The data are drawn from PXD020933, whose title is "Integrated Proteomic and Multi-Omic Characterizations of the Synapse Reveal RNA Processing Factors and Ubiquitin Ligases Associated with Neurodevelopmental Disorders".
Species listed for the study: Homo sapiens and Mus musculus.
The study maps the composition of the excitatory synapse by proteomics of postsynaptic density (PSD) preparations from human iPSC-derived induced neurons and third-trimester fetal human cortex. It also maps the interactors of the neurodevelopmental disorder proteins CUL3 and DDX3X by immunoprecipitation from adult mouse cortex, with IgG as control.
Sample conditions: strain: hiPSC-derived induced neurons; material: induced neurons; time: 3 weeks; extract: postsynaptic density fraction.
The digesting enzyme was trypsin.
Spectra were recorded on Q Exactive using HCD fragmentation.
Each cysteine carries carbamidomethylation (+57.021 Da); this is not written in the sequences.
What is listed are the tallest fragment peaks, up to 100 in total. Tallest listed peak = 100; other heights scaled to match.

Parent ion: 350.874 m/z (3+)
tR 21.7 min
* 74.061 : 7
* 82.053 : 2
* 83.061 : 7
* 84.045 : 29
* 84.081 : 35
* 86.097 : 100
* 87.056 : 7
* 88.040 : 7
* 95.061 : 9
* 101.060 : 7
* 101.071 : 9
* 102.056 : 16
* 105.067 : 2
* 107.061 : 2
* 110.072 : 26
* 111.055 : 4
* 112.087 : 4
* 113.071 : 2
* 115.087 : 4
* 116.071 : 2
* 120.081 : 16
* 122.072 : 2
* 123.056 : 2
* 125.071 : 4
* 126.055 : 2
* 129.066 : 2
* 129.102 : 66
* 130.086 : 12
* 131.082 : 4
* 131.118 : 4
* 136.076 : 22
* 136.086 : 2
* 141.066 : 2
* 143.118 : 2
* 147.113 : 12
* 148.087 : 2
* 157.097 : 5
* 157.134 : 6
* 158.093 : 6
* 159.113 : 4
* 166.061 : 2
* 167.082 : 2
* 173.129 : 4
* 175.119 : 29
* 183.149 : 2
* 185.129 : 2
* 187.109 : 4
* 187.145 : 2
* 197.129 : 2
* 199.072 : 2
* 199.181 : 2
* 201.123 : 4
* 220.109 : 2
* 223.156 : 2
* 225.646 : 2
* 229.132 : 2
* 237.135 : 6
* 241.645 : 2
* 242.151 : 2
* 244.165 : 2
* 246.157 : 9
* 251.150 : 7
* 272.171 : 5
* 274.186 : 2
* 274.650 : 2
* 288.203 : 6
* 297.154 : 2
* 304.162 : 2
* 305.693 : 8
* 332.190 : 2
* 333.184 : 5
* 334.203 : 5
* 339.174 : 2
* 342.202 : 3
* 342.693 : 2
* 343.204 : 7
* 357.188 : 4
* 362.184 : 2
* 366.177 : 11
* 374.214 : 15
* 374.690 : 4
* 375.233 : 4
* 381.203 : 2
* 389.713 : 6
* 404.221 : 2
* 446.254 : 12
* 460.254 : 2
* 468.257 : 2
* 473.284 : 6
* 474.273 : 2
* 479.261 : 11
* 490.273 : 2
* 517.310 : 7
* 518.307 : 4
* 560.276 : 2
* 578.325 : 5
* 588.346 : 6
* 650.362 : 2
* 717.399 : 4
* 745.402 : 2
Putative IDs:
- VHELVVQAR (secure, 99%)
PTMs: none | Elemental formula: C46H79N15O13 | Calculated monoisotopic mass: 1049.5982 Da | Bond coverage: 7 of 8 | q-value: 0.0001 | Precursor neutral mass: 1049.600 Da | Order taken from the database: V1-H2
Labelled peaks: 84.045 (immonium E-H2O) | 86.097 (immonium L/I) | 101.071 (immonium Q) | 102.056 (immonium E) | 110.072 (immonium H) | 112.087 (immonium R-NH3) | 158.093 (y1-NH3) | 175.119 (y1) | 229.132 (y2-NH3) | 237.135 (b2) | 246.157 (y2) | 342.202 (int. ELV) | 357.188 (y3-NH3) | 366.177 (b3) | 374.214 (y3) | 473.284 (y4) | 479.261 (b4) | 578.325 (b5)